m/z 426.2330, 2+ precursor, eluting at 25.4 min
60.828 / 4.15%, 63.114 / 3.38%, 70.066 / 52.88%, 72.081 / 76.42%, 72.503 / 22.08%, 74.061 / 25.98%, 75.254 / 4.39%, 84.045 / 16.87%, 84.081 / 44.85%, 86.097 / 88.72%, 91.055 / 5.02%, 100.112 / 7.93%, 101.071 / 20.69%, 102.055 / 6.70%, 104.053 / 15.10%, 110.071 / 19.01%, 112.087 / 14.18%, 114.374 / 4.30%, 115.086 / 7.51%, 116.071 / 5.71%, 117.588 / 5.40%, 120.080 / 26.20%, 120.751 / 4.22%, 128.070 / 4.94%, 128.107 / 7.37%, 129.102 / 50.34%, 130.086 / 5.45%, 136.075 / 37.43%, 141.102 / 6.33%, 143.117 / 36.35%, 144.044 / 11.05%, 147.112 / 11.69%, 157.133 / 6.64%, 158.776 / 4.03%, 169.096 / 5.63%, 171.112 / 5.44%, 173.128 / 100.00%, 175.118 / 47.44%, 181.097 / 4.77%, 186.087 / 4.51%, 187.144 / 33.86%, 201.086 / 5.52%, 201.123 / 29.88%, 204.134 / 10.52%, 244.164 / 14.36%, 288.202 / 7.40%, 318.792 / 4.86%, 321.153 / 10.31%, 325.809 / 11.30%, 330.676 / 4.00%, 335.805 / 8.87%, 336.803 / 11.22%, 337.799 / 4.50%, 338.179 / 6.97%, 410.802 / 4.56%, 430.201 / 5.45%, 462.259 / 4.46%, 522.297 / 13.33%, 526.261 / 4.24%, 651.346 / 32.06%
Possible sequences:
#1 TVEALYR (prob. 65%)
#2 SLAEIYR (prob. 15%)
Observed mass: 850.451 Da
Identified fragments (first sequence): V immonium 72.081; a1+ 74.061; E-H2O immonium 84.045; L/I immonium 86.097; E immonium 102.055; R-NH3 immonium 112.087; Y immonium 136.075; a2+ 173.128; y1+ 175.118; internal EA 201.086; b2+ 201.123; y2-NH3+ 321.153; y2+ 338.179; y4+ 522.297; y5+ 651.346

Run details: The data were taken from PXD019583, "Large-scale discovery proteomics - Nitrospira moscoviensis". The sample was taken from Nitrospira moscoviensis. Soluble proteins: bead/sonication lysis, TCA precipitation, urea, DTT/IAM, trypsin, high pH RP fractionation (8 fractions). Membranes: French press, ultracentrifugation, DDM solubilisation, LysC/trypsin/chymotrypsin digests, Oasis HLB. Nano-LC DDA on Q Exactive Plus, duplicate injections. Sample conditions: run type: fraction series; strain: M-1; genome: NZ_CP011801.1; material: cells; medium: NOB mineral salts medium with nitrite; setting: membrane bioreactor, steady state; extract: soluble protein fraction, high pH reversed-phase fractionated; fraction: high pH fraction 3. Enzyme used for proteolysis: trypsin.